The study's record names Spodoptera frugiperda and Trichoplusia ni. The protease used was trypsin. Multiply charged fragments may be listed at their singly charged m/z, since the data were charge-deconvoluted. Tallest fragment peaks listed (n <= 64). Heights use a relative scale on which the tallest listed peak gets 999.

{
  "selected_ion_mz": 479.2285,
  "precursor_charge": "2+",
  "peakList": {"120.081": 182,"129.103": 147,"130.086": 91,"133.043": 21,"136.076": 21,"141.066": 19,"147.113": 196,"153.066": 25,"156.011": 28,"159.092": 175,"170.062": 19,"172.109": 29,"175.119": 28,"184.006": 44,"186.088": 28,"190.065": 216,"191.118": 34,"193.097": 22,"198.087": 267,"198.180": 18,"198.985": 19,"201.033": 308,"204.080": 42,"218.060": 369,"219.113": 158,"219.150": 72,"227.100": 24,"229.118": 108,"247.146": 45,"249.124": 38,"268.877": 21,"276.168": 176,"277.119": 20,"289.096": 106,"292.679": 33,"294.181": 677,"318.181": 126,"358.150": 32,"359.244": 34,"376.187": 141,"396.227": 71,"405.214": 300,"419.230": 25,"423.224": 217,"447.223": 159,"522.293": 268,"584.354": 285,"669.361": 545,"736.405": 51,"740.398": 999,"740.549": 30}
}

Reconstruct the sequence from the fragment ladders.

In neutral form, the 2+ precursor at m/z 479.2285 has a mass of 956.442 Da.

y series, reading in from the C-terminus, initial value water plus a proton (19.018):
y1 147.113: +128.095 = K
y2 294.181: +147.068 = F
y3 423.224: +129.043 = E
y4 522.293: +99.069 = V
y5 669.361: +147.068 = F
y6 740.398: +71.037 = A
The last y ion falls 217.05 short of MH+, which corresponds to a gap (could be C(+57.02) + G, in either order)

Take a proton (1.007) as the start and read the b series from the N-terminus:
b2 218.060: +217.053 = a gap (could be C(+57.02) + G, in either order)
b3 289.096: +71.036 = A

Result: [gap 217.053]AFVEFK, incomplete where a mass is shown.

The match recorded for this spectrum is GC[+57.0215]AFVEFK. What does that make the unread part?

217.053 Da is GC[+57.0215], whose residues add up to 217.052.
Calculated mass 956.443 Da; observed 956.442 Da.

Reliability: 99%
Assignments: 740.398 [y(6)] | 294.181 [y(2)] | 669.361 [y(5)] | 218.060 [b(2)] | 405.214 [y(3)-H2O] | 522.293 [y(4)] | 423.224 [y(3)] | 190.065 [a(2)] | 147.113 [y(1)] | 120.081 [imm. F] | 447.223 [AFVE internal] | 219.113 [AF internal] | 129.103 [y(1)-H2O] | 376.187 [FVE internal] | 318.181 [AFV internal] | 229.118 [VE internal] | 289.096 [b(3)] | 130.086 [y(1)-NH3] | 219.150 [FV-CO internal] | 247.146 [FV internal] | 249.124 [EF-CO internal] | 191.118 [AF-CO internal] | 133.043 [imm. C(cam)] | 277.119 [EF internal]